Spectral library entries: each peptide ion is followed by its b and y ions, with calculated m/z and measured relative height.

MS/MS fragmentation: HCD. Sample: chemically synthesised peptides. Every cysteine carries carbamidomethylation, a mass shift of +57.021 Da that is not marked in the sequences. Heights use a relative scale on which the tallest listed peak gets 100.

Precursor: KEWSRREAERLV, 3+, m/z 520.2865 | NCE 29
- m/z=118.0863 RelativeIntensity=100 id=y1
- m/z=231.1703 RelativeIntensity=19 id=y2
- m/z=258.1448 RelativeIntensity=19 id=b2
- m/z=387.2714 RelativeIntensity=29 id=y3
- m/z=422.2328 RelativeIntensity=100 id=b6++
- m/z=436.7511 RelativeIntensity=48 id=y7++
- m/z=444.2242 RelativeIntensity=43 id=b3
- m/z=486.7541 RelativeIntensity=90 id=b7++
- m/z=586.7940 RelativeIntensity=33 id=b9++
- m/z=587.3511 RelativeIntensity=38 id=y5
- m/z=651.3573 RelativeIntensity=95 id=y10++
- m/z=687.3573 RelativeIntensity=19 id=b5
- m/z=715.8786 RelativeIntensity=76 id=y11++
- m/z=716.3937 RelativeIntensity=76 id=y6

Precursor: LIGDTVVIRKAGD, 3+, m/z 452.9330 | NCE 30
- m/z=134.0448 RelativeIntensity=3 id=y1
- m/z=191.0663 RelativeIntensity=1 id=y2
- m/z=227.1754 RelativeIntensity=10 id=b2
- m/z=262.1034 RelativeIntensity=2 id=y3
- m/z=379.7296 RelativeIntensity=8 id=y7++
- m/z=390.1983 RelativeIntensity=3 id=y4
- m/z=429.2638 RelativeIntensity=8 id=y8++
- m/z=479.7876 RelativeIntensity=23 id=y9++
- m/z=537.3011 RelativeIntensity=8 id=y10++
- m/z=546.2994 RelativeIntensity=9 id=y5
- m/z=565.8118 RelativeIntensity=100 id=y11++
- m/z=622.3539 RelativeIntensity=22 id=y12++
- m/z=659.3835 RelativeIntensity=20 id=y6
- m/z=758.4519 RelativeIntensity=32 id=y7
- m/z=857.5203 RelativeIntensity=8 id=y8
- m/z=958.5680 RelativeIntensity=3 id=y9

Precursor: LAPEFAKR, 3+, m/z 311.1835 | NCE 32
- m/z=175.1190 RelativeIntensity=66 id=y1
- m/z=185.1284 RelativeIntensity=9 id=b2
- m/z=261.1634 RelativeIntensity=4 id=y4++
- m/z=303.2139 RelativeIntensity=11 id=y2
- m/z=325.6847 RelativeIntensity=1 id=y5++
- m/z=374.2110 RelativeIntensity=19 id=y6++
- m/z=374.2510 RelativeIntensity=22 id=y3
- m/z=521.3195 RelativeIntensity=95 id=y4
- m/z=650.3621 RelativeIntensity=100 id=y5
- m/z=747.4148 RelativeIntensity=6 id=y6

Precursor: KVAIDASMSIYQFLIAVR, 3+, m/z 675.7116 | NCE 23
- m/z=175.1190 RelativeIntensity=28 id=y1
- m/z=274.1874 RelativeIntensity=27 id=y2
- m/z=345.2245 RelativeIntensity=55 id=y3
- m/z=359.7342 RelativeIntensity=7 id=y6++
- m/z=412.2918 RelativeIntensity=8 id=b4
- m/z=423.7634 RelativeIntensity=11 id=y7++
- m/z=452.2339 RelativeIntensity=10 id=b9++
- m/z=458.3085 RelativeIntensity=72 id=y4
- m/z=505.2951 RelativeIntensity=32 id=y8++
- m/z=508.7759 RelativeIntensity=11 id=b10++
- m/z=527.3188 RelativeIntensity=1 id=b5
- m/z=561.8372 RelativeIntensity=3 id=y9++
- m/z=571.3926 RelativeIntensity=63 id=y5
- m/z=590.3076 RelativeIntensity=17 id=b11++
- m/z=598.3559 RelativeIntensity=6 id=b6
- m/z=654.3369 RelativeIntensity=23 id=b12++
- m/z=685.3879 RelativeIntensity=10 id=b7
- m/z=714.3894 RelativeIntensity=7 id=y12++
- m/z=718.4610 RelativeIntensity=100 id=y6
- m/z=727.8710 RelativeIntensity=31 id=b13++
- m/z=784.4131 RelativeIntensity=23 id=b14++
- m/z=816.4284 RelativeIntensity=11 id=b8
- m/z=840.9551 RelativeIntensity=10 id=b15++
- m/z=846.5196 RelativeIntensity=62 id=y7
- m/z=876.4737 RelativeIntensity=6 id=b16++
- m/z=903.4604 RelativeIntensity=37 id=b9
- m/z=1009.5829 RelativeIntensity=52 id=y8
- m/z=1016.5445 RelativeIntensity=63 id=b10
- m/z=1179.6078 RelativeIntensity=14 id=b11
- m/z=1209.6990 RelativeIntensity=4 id=y10
- m/z=1307.6664 RelativeIntensity=8 id=b12

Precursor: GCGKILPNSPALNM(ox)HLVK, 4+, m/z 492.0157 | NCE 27
- m/z=147.1128 RelativeIntensity=14 id=y1
- m/z=218.0594 RelativeIntensity=17 id=b2
- m/z=246.1812 RelativeIntensity=8 id=y2
- m/z=315.1756 RelativeIntensity=6 id=b6++
- m/z=346.8637 RelativeIntensity=25 id=y9+++
- m/z=359.2653 RelativeIntensity=4 id=y3
- m/z=363.7020 RelativeIntensity=13 id=b7++
- m/z=375.8744 RelativeIntensity=6 id=y10+++
- m/z=379.2049 RelativeIntensity=3 id=y6++
- m/z=403.1758 RelativeIntensity=9 id=b4
- m/z=420.7234 RelativeIntensity=9 id=b8++
- m/z=435.7469 RelativeIntensity=8 id=y7++
- m/z=446.2396 RelativeIntensity=37 id=y12+++
- m/z=464.2395 RelativeIntensity=8 id=b9++
- m/z=471.2655 RelativeIntensity=14 id=y8++
- m/z=496.3242 RelativeIntensity=5 id=y4
- m/z=516.2599 RelativeIntensity=43 id=b5
- m/z=519.7919 RelativeIntensity=100 id=y9++
- m/z=563.3079 RelativeIntensity=31 id=y10++
- m/z=583.3344 RelativeIntensity=22 id=y16+++
- m/z=620.3293 RelativeIntensity=10 id=y11++
- m/z=629.3439 RelativeIntensity=60 id=b6
- m/z=643.3596 RelativeIntensity=4 id=y5
- m/z=668.8557 RelativeIntensity=51 id=y12++
- m/z=725.3978 RelativeIntensity=9 id=y13++
- m/z=726.3967 RelativeIntensity=4 id=b7
- m/z=757.4025 RelativeIntensity=19 id=y6
- m/z=781.9398 RelativeIntensity=3 id=y14++
- m/z=840.4396 RelativeIntensity=11 id=b8
- m/z=870.4866 RelativeIntensity=11 id=y7
- m/z=927.4717 RelativeIntensity=6 id=b9
- m/z=941.5237 RelativeIntensity=8 id=y8
- m/z=1038.5764 RelativeIntensity=9 id=y9
- m/z=1125.6085 RelativeIntensity=3 id=y10

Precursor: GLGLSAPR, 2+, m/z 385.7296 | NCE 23
- m/z=171.1128 RelativeIntensity=27 id=b2
- m/z=228.1343 RelativeIntensity=20 id=b3
- m/z=272.1717 RelativeIntensity=5 id=y2
- m/z=300.6768 RelativeIntensity=2 id=y6++
- m/z=341.2183 RelativeIntensity=8 id=b4
- m/z=343.2088 RelativeIntensity=11 id=y3
- m/z=357.2189 RelativeIntensity=2 id=y7++
- m/z=428.2504 RelativeIntensity=2 id=b5
- m/z=430.2408 RelativeIntensity=75 id=y4
- m/z=543.3250 RelativeIntensity=10 id=y5
- m/z=600.3464 RelativeIntensity=100 id=y6

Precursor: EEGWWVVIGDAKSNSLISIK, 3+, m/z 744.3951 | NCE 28
- m/z=147.1128 RelativeIntensity=5 id=y1
- m/z=259.0925 RelativeIntensity=11 id=b2
- m/z=260.1969 RelativeIntensity=3 id=y2
- m/z=316.1139 RelativeIntensity=7 id=b3
- m/z=347.2289 RelativeIntensity=8 id=y3
- m/z=460.3130 RelativeIntensity=1 id=y4
- m/z=502.1932 RelativeIntensity=4 id=b4
- m/z=530.8217 RelativeIntensity=8 id=y10++
- m/z=588.3351 RelativeIntensity=3 id=y11++
- m/z=616.8459 RelativeIntensity=27 id=y12++
- m/z=673.3879 RelativeIntensity=37 id=y13++
- m/z=688.2725 RelativeIntensity=3 id=b5
- m/z=722.9221 RelativeIntensity=68 id=y14++
- m/z=772.4564 RelativeIntensity=75 id=y15++
- m/z=774.4720 RelativeIntensity=4 id=y7
- m/z=861.5040 RelativeIntensity=9 id=y8
- m/z=865.4960 RelativeIntensity=100 id=y16++
- m/z=958.5356 RelativeIntensity=5 id=y17++
- m/z=987.0464 RelativeIntensity=30 id=y18++
- m/z=989.5990 RelativeIntensity=4 id=y9
- m/z=1051.5676 RelativeIntensity=3 id=y19++
- m/z=1060.6361 RelativeIntensity=3 id=y10
- m/z=1175.6631 RelativeIntensity=2 id=y11
- m/z=1232.6844 RelativeIntensity=12 id=y12
- m/z=1345.7686 RelativeIntensity=5 id=y13
- m/z=1444.8369 RelativeIntensity=1 id=y14

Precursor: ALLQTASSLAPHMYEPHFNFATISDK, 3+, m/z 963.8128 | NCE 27
- m/z=147.1128 RelativeIntensity=5 id=y1
- m/z=185.1284 RelativeIntensity=51 id=b2
- m/z=298.2125 RelativeIntensity=31 id=b3
- m/z=349.1718 RelativeIntensity=15 id=y3
- m/z=426.2711 RelativeIntensity=10 id=b4
- m/z=462.2558 RelativeIntensity=8 id=y4
- m/z=527.3188 RelativeIntensity=18 id=b5
- m/z=563.3035 RelativeIntensity=8 id=y5
- m/z=598.3559 RelativeIntensity=10 id=b6
- m/z=634.3406 RelativeIntensity=8 id=y6
- m/z=638.8196 RelativeIntensity=26 id=y11++
- m/z=772.4199 RelativeIntensity=8 id=b8
- m/z=781.4091 RelativeIntensity=3 id=y7
- m/z=807.4033 RelativeIntensity=3 id=b15++
- m/z=850.3929 RelativeIntensity=5 id=y14++
- m/z=895.4520 RelativeIntensity=8 id=y8
- m/z=918.9223 RelativeIntensity=13 id=y15++
- m/z=956.5411 RelativeIntensity=5 id=b10
- m/z=967.4487 RelativeIntensity=100 id=y16++
- m/z=1002.9673 RelativeIntensity=49 id=y17++
- m/z=1042.5204 RelativeIntensity=8 id=y9
- m/z=1059.5093 RelativeIntensity=26 id=y18++
- m/z=1103.0253 RelativeIntensity=36 id=y19++
- m/z=1128.5490 RelativeIntensity=3 id=b20++
- m/z=1146.5414 RelativeIntensity=85 id=y20++
- m/z=1179.5793 RelativeIntensity=3 id=y10
- m/z=1182.0599 RelativeIntensity=64 id=y21++
- m/z=1232.5837 RelativeIntensity=87 id=y22++
- m/z=1276.6321 RelativeIntensity=28 id=y11
- m/z=1296.6130 RelativeIntensity=26 id=y23++
- m/z=1353.1550 RelativeIntensity=13 id=y24++
- m/z=1405.6747 RelativeIntensity=8 id=y12
- m/z=1568.7380 RelativeIntensity=8 id=y13
- m/z=1613.7992 RelativeIntensity=3 id=b15
- m/z=1699.7784 RelativeIntensity=5 id=y14
- m/z=1836.8374 RelativeIntensity=3 id=y15
- m/z=1933.8901 RelativeIntensity=5 id=y16